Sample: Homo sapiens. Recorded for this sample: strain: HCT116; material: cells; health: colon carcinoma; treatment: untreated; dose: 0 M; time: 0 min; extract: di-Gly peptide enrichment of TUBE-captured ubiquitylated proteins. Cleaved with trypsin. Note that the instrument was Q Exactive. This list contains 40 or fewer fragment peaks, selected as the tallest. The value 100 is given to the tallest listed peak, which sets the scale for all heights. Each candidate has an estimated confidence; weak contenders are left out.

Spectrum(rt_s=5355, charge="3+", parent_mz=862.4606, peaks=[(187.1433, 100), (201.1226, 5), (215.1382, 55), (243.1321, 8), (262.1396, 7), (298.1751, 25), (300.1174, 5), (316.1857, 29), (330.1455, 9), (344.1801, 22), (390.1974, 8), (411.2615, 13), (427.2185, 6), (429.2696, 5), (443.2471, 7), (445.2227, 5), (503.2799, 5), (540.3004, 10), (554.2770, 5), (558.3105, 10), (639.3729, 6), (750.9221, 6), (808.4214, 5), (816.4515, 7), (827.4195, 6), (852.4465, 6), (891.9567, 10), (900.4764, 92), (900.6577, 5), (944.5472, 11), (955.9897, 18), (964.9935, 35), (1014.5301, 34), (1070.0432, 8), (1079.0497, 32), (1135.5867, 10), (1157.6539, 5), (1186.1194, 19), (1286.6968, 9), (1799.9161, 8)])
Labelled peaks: 262.1396: y2+; 390.1974: y3+; 503.2799: y4+; 816.4515: y6+; 944.5472: y7+; 1157.6539: y9+; 1286.6968: y10+; 750.9221: y12++; 808.4214: y13++; 1799.9161: y15+; 900.4764: y15++; 964.9935: y16++; 1014.5301: y17++; 1079.0497: y18++; 1135.5867: y19++; 1186.1194: y20++; 215.1382: b2+; 316.1857: b3+; 429.2696: b4+; 558.3105: b5+; 891.9567: y15-NH3++; 955.9897: y16-H2O++; 1070.0432: y18-H2O++; 298.1751: b3-H2O+; 411.2615: b4-H2O+; 540.3004: b5-H2O+; 639.3729: b6-H2O+; 187.1433: a2+; 243.1321: int. LE; 300.1174: int. PSD; 344.1801: int. TLE; 443.2471: int. TLEV
Proposed sequence: TITLEVEPSDTIENVKAK[GG]IQDK
Probability correct: 95%
Other possibilities: none
Modifications: a diglycine remnant of ubiquitin on K18
Theoretical neutral mass: 2584.3596 Da
Intensity explained: 93%
Neutral mass: 2584.360 Da
Order taken from the database: T1-I2, P8-S9, T11-I12, N14-V15, A17-K18, D21-K22